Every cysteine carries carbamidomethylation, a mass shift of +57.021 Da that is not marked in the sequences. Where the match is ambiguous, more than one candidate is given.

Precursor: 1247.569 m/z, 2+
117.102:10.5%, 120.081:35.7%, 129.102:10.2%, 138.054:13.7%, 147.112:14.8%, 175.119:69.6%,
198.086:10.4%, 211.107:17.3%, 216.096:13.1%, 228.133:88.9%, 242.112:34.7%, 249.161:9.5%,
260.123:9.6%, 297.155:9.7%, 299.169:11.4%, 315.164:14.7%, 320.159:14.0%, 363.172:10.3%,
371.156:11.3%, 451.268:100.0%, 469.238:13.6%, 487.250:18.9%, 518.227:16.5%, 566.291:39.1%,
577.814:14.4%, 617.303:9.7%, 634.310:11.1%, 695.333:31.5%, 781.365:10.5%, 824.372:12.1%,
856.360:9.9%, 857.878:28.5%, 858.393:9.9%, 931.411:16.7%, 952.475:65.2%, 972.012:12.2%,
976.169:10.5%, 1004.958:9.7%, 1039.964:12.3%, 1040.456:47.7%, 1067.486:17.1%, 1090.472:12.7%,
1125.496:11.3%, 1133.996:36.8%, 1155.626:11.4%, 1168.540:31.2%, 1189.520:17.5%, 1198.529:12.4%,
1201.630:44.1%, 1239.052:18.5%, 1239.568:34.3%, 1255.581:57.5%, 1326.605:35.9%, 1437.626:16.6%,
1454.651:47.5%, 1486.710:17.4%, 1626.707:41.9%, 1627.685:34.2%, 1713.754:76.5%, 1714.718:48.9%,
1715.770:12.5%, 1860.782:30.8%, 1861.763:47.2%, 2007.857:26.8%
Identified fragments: 451.268 is y3+ | 228.133 is b2+ | 1713.754 is y15+ | 175.119 is y1+ | 952.475 is y7+ | 1255.581 is y10+ | 1040.456 is b10+ | 1454.651 is y12+ | 1626.707 is y14+ | 566.291 is y4+ | 1133.996 is y20++ | 1326.605 is b13+ | 120.081 is immonium F | 242.112 is internal-STA-H2O | 1239.568 is b12+ | 695.333 is y5+ | 1168.540 is b11+ | 2007.857 is y17+ | 487.250 is b5+ | 1239.052 is prec-NH3++ | 1189.520 is y21-NH3++ | 211.107 is b2-NH3+ | 1067.486 is y8+ | 1437.626 is y12-NH3+ | 315.164 is b3+ | 320.159 is internal-TAF | 469.238 is b5-H2O+ | 216.096 is internal-QS | 1090.472 is y19++ | 1039.964 is y18++ | 824.372 is y6+ | 1125.496 is y20-NH3++ | 634.310 is b6+ | 198.086 is internal-QS-H2O | 297.155 is b3-H2O+ | 617.303 is b6-NH3+ | 260.123 is internal-STA
Likeliest peptide: VQSTAFFSGDQASTDKEEDYIR [99%]
Theoretical neutral mass: 2493.1296 Da; Bond coverage: 18 of 21; Source protein: Ribonuclease H2 subunit B (RNASEH2B, Q5TBB1); Location: 189-210; Taxon: Homo sapiens; Precursor neutral mass: 2493.123 Da; Residues the ladder does not order: V1-Q2, G9-D10, Y20-I21

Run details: Derived from Homo sapiens. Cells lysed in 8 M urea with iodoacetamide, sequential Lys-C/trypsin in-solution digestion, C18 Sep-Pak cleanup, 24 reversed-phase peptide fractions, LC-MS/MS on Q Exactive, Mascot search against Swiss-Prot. Recorded for this sample: run type: fraction series; strain: MHCC97H; material: cells; health: hepatocellular carcinoma; method: Q Exactive, data-dependent LC-MS/MS. Precursors were fragmented using HCD.